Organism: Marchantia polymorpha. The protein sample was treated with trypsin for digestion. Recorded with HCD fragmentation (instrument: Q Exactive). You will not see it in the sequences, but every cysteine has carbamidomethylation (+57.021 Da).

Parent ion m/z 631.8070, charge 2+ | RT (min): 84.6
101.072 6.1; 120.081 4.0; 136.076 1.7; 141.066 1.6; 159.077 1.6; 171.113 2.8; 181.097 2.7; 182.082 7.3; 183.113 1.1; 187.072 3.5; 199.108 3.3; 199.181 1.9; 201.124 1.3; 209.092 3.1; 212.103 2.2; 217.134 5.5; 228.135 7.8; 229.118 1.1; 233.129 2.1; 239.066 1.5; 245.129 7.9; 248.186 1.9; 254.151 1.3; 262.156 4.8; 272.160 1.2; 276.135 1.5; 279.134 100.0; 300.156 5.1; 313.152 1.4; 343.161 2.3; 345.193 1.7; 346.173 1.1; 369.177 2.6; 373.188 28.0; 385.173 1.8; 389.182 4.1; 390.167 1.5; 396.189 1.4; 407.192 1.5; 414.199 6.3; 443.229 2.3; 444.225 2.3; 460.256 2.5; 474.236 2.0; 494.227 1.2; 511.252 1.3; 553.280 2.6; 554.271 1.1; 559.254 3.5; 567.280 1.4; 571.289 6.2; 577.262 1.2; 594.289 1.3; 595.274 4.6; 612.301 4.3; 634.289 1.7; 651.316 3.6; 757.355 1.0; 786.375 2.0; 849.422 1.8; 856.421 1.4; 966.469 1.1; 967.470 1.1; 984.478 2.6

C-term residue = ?
Y, that is, tyrosine.

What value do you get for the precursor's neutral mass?
1261.599 Da, the result of (m/z minus 1.00728) times 2.

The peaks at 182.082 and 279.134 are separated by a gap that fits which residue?
A gap of 97.052 fits proline (P), residue mass 97.053.

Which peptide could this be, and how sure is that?
ADLNPTPFQPY
Match probability: 99%
Also possible: n/a

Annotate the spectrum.
ion	m/z
imm. Q	101.072
imm. F	120.081
imm. Y	136.076
a2	159.077
internal PT-CO	171.113
internal PT-H2O	181.097
y1	182.082
b2	187.072
internal PT	199.108
internal DL-CO	201.124
internal NP	212.103
internal PF-CO	217.134
internal LN	228.135
internal DL	229.118
internal PF	245.129
a3	272.160
internal FQ	276.135
y2	279.134
b3	300.156
internal NPT	313.152
internal DLN	343.161
internal PFQ	373.188
y3-H2O	389.182
y3-NH3	390.167
b4-H2O	396.189
y3	407.192
b4	414.199
internal PTPF	443.229
internal TPFQ	474.236
b5-NH3	494.227
b5	511.252
internal PTPFQ	571.289
b6-H2O	594.289
b6-NH3	595.274
b6	612.301
y5-NH3	634.289
y5	651.316
y7	849.422
b8	856.421
b9-H2O	966.469
b9-H2O+i	967.470
b9	984.478

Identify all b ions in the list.
b2, b3, b4, b5, b6, b8 and b9.

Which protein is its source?
Chlorophyll a-b binding protein, chloroplastic (AXG93_2284s1010, A0A176VRB8), residues 135 to 145.

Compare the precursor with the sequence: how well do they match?
Computed m/z 631.8062, giving +1.2 ppm error.